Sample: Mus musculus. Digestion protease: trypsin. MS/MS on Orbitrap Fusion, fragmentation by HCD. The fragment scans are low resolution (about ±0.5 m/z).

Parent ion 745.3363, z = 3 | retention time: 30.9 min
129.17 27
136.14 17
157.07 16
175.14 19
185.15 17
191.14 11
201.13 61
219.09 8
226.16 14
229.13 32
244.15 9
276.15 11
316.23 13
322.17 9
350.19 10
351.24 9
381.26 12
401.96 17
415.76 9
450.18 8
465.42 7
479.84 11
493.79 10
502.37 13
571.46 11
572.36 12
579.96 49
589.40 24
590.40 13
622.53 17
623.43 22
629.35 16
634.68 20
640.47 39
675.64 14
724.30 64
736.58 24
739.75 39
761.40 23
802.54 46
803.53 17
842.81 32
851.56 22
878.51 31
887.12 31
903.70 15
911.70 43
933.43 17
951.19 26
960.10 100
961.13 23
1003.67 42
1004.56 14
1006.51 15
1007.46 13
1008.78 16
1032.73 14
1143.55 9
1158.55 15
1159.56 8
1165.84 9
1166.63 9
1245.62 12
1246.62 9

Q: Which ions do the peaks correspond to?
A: 175.14 is y1 | 276.15 is y2 | 502.37 is y4 | 589.40 is y5 | 933.43 is y8 | 1158.55 is y10 | 579.96 is y10^2 | 1245.62 is y11 | 623.43 is y11^2 | 911.70 is y16^2 | 960.10 is y17^2 | 640.47 is y17^3 | 1003.67 is y18^2 | 229.13 is b2 | 316.23 is b3 | 201.13 is a2 | 739.75 is precursor-H2O^3 | 1159.56 is y10 isotope | 1246.62 is y11 isotope

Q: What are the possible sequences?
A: DLSPPDNHLSPQNDDSPETR - 0.99